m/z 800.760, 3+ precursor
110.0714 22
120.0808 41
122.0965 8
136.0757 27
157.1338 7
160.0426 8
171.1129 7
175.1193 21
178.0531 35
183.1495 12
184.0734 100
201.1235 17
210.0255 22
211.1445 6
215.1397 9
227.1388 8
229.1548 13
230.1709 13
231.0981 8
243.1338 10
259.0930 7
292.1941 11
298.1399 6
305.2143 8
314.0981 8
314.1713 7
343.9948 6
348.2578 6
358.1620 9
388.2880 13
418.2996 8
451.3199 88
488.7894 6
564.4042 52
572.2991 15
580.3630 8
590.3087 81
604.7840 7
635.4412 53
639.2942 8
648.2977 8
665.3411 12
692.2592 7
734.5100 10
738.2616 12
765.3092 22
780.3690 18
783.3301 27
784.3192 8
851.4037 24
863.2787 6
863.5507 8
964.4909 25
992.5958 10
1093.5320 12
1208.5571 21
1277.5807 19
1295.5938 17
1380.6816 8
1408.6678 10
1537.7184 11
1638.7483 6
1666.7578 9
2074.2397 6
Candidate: FRDFVDALEDSLEEVALK(tmtpro), almost certain, 99%
Chemical formula: C102[13C]7H171N23[15N]2O35 | Theoretical neutral mass: 2399.2545 Da | Matched intensity: 49% | Cleavages seen: 13 of 17 | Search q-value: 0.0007 | Protein match: Pre-B-cell leukemia transcription factor-interacting protein 1 (Pbxip1, Q3TVI8) | Location: 652-669 | Taxon: Mus musculus | Measured neutral mass: 2399.258 Da | Order taken from the database: F1-V5
Ions assigned:
110.0714 22 ?
120.0808 41 imm. F
122.0965 8 ?
136.0757 27 ?
157.1338 7 ?
160.0426 8 ?
171.1129 7 internal VA
175.1193 21 ?
178.0531 35 ?
183.1495 12 ?
184.0734 100 ?
201.1235 17 internal SL
210.0255 22 ?
211.1445 6 ?
215.1397 9 internal LE-CO
227.1388 8 ?
229.1548 13 ?
230.1709 13 ?
231.0981 8 internal EE-CO
243.1338 10 internal LE
259.0930 7 internal EE
292.1941 11 ?
298.1399 6 ?
305.2143 8 whole tag
314.0981 8 ?
314.1713 7 internal ALE
343.9948 6 ?
348.2578 6 ?
358.1620 9 internal LED
388.2880 13 ?
418.2996 8 ?
451.3199 88 y1
488.7894 6 ?
564.4042 52 y2
572.2991 15 ?
580.3630 8 ?
590.3087 81 ?
604.7840 7 b10++
635.4412 53 y3
639.2942 8 b11-H2O++
648.2977 8 b11++
665.3411 12 b5
692.2592 7 ?
734.5100 10 y4
738.2616 12 ?
765.3092 22 ?
780.3690 18 b6
783.3301 27 ?
784.3192 8 ?
851.4037 24 b7
863.2787 6 ?
863.5507 8 y5
964.4909 25 b8
992.5958 10 y6
1093.5320 12 b9
1208.5571 21 b10
1277.5807 19 b11-H2O
1295.5938 17 b11
1380.6816 8 a12
1408.6678 10 b12
1537.7184 11 b13
1638.7483 6 ?
1666.7578 9 b14
2074.2397 6 ?

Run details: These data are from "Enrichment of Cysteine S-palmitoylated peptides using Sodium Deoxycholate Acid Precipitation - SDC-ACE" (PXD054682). Species in the dataset: Acyrthosiphon pisum and Mus musculus. Sample details: material: tissue membrane protein fraction (pooled TMT mix of six tissues); tmt channels: kidney, heart, brain, liver, brown adipose tissue, white adipose tissue (2 replicates each), tissue mixture; extract: SDC-ACE enriched de-palmitoylated peptides; method: TMTpro labelling, high pH RP fractionation, Orbitrap Exploris 480, HCD; fraction: high pH fraction 04. Digestion was done with trypsin. The technique used to fragment the peptides was HCD.